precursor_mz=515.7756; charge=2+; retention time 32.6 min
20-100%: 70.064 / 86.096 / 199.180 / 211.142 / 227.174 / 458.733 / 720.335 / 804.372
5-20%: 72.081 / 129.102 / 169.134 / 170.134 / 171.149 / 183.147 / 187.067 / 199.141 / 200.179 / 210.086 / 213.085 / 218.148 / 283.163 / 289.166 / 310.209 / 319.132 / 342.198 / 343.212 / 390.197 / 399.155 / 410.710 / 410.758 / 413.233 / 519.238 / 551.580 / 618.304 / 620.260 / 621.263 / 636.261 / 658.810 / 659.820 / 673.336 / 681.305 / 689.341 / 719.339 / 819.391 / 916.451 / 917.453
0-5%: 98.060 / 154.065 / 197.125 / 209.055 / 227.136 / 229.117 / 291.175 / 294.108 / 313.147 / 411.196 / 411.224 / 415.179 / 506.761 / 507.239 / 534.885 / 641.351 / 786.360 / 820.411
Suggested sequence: LLDAVEN(deam)GAK (0.95)
Formula: C44H75N11O17 | Monoisotopic mass: 1029.5342 Da | Error: +2.3 ppm | Explained intensity: 49% | Precursor neutral mass: 1029.537 Da
Peaks accounted for:
199.180	a2
86.096	imm(L/I)
227.174	b2
804.372	y8
342.198	b3
519.238	y5
917.453	y9
390.197	y4
129.102	y1-H2O
413.233	b4
689.341	y7
72.081	imm(V)
618.304	y6
218.148	y2
786.360	y8-H2O
229.117	int LD
506.761	prec-H2O(2+)
415.179	int DAVE
641.351	b6

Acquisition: Material from Haloferax mediterranei ATCC 33500 was analysed. The sample was digested using trypsin. Ion dissociation was performed by CID.